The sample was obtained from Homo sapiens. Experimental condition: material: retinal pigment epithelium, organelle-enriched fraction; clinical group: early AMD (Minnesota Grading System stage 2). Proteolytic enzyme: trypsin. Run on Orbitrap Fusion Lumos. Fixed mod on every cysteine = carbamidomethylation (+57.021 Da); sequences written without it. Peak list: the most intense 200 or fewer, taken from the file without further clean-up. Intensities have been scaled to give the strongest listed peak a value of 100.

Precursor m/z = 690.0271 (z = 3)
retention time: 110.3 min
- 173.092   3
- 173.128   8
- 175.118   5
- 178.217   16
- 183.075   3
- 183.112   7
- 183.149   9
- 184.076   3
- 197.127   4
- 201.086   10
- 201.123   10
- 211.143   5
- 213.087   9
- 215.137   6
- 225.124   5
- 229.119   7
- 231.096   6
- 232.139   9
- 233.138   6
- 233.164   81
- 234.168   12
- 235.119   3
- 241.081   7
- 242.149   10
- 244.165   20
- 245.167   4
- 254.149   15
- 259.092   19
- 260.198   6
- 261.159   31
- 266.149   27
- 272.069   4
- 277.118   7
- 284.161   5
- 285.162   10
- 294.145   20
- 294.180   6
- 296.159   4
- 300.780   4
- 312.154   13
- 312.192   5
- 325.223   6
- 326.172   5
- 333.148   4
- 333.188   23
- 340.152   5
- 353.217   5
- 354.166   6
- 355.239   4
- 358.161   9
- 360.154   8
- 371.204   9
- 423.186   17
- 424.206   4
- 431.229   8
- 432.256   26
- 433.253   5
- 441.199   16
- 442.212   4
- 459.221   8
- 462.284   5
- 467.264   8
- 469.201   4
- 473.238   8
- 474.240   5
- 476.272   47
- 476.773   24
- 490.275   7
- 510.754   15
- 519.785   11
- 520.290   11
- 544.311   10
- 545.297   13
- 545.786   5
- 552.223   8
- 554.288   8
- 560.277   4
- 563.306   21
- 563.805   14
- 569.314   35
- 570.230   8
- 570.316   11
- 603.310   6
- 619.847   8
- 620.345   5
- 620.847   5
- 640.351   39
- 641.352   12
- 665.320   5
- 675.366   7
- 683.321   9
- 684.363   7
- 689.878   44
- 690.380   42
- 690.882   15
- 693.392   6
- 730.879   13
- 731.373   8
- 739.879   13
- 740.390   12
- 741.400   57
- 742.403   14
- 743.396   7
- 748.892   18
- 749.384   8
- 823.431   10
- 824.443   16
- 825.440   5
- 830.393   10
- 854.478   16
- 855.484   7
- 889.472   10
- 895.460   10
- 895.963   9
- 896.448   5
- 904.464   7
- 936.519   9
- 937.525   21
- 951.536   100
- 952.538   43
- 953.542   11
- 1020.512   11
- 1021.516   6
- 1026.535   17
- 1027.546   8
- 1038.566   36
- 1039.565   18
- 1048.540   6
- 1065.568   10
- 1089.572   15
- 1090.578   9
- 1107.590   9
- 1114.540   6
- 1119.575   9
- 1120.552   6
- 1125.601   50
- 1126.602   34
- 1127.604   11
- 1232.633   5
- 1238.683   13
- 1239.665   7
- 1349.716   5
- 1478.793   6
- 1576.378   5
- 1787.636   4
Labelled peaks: nothing assigned
Top candidate: no reliable match
Measured neutral mass: 2067.059 Da